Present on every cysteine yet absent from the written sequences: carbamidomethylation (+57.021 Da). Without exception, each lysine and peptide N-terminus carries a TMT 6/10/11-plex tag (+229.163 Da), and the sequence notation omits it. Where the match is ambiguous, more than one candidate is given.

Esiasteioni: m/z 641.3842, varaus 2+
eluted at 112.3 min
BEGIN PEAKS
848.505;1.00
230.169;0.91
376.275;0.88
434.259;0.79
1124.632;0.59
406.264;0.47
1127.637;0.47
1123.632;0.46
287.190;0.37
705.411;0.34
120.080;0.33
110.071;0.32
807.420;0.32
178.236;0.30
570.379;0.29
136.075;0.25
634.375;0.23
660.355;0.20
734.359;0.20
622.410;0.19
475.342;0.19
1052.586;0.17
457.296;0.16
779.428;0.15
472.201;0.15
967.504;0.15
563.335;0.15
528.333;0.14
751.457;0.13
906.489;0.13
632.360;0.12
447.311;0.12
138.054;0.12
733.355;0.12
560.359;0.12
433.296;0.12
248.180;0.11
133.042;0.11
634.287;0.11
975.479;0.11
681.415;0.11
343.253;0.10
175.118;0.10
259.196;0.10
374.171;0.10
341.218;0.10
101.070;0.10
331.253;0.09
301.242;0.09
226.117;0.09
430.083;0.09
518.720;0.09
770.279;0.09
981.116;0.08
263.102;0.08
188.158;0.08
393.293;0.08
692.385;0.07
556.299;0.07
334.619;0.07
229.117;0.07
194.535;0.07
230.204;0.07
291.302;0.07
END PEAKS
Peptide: GFPEFVK
How sure: 0.99
Molecular formula: C57[13C]8H98N10[15N]2O14
Calculated mass: 1280.7535 Da
Precursor error: +0.3 ppm
Bond coverage: 6 of 6
Taxon: Felis catus
Fragment ions: 376.275 [y1] | 475.342 [y2] | 622.410 [y3] | 751.457 [y4] | 848.505 [y5] | 287.190 [b1] | 434.259 [b2] | 660.355 [b4] | 807.420 [b5] | 906.489 [b6] | 259.196 [a1] | 406.264 [a2] | 632.360 [a4] | 779.428 [a5] | 374.171 [internal FPE] | 120.080 [immonium F] | 230.169 [tag ion]
Likely also present: GLYAAFDCTATM[+15.9949]K (3+, m/z 641.66): 563.335 [b3] | 634.375 [b4] | 705.411 [b5] | 967.504 [b7]

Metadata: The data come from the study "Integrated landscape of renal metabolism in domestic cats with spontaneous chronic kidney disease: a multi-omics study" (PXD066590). Biological source: Felis catus. The enzyme used for digestion was trypsin. Note that the instrument was Orbitrap Fusion Lumos.